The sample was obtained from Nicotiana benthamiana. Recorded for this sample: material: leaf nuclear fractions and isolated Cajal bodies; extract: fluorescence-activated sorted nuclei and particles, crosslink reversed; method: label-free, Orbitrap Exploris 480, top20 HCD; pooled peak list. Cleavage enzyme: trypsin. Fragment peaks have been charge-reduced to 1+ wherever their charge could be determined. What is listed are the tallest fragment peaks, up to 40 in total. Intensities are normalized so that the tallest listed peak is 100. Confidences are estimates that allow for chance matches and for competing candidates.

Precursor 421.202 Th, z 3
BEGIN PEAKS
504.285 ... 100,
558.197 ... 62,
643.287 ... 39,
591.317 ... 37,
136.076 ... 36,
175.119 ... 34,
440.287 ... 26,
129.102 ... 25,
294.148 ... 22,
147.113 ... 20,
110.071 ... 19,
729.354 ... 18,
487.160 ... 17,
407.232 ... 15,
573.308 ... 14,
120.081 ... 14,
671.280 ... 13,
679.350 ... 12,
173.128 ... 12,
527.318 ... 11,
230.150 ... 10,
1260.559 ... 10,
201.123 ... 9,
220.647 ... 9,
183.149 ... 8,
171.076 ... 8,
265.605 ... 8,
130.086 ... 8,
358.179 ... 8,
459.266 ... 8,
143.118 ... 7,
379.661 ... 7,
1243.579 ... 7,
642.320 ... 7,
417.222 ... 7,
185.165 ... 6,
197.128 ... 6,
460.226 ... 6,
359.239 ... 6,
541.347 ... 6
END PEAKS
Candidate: SM[+15.9949]HDALSPLM[+15.9949]K (high, 98%)
Elemental formula: C52H88N14O18S2
Theoretical neutral mass: 1260.5842 Da
Bond coverage: 7 of 10
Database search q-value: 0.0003
Precursor neutral mass: 1260.584 Da
Order not shown by the fragments: S1-D4
Identified fragments:
| m/z | ion |
|---|---|
| 504.285 | y4 |
| 558.197 | b5 |
| 643.287 | a6 |
| 591.317 | y5 |
| 440.287 | y4-CH4SO |
| 129.102 | y1-H2O |
| 294.148 | y2 |
| 147.113 | y1 |
| 110.071 | immonium H |
| 487.160 | b4 |
| 407.232 | y3 |
| 573.308 | y5-H2O |
| 671.280 | b6 |
| 173.128 | internal-LS-CO |
| 527.318 | y5-CH4SO |
| 230.150 | y2-CH4SO |
| 201.123 | internal-LS |
| 171.076 | b2-CH4SO |
| 130.086 | y1-NH3 |
| 358.179 | internal-PLM[+15.9949] |
| 379.661 | b7^2+ |